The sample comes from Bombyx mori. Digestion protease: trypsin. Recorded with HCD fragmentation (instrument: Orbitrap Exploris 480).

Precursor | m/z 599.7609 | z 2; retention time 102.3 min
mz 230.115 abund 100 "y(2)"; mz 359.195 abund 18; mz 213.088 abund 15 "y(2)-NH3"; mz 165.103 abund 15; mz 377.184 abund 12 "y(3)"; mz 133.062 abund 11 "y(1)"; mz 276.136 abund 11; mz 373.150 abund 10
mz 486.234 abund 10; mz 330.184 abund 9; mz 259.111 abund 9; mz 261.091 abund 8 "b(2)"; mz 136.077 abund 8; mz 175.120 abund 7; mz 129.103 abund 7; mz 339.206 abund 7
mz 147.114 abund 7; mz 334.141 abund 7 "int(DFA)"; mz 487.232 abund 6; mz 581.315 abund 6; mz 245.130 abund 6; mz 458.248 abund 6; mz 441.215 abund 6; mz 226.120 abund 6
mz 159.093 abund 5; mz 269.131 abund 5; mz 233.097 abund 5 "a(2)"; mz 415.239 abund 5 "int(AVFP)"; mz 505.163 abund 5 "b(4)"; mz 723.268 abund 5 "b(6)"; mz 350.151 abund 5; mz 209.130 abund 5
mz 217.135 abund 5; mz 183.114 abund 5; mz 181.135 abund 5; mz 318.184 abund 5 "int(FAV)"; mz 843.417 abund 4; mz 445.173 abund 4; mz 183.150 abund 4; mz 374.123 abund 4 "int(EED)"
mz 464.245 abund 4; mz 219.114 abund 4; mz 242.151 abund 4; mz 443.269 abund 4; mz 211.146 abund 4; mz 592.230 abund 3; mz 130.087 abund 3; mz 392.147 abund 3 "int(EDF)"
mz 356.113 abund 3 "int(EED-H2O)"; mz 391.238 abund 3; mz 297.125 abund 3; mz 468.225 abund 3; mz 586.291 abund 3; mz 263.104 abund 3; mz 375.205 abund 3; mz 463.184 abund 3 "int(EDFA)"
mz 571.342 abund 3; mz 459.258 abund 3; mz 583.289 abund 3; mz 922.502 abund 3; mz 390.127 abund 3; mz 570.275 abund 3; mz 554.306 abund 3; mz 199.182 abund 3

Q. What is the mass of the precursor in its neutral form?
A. Evaluating 2 × (m/z − 1.00728) gives 1197.507 Da.

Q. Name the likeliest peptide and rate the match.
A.
#1 MEEDFAVFPN (very strong)

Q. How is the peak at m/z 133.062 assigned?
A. m/z 133.062, ion y(1), the last residue (N), charge 1+.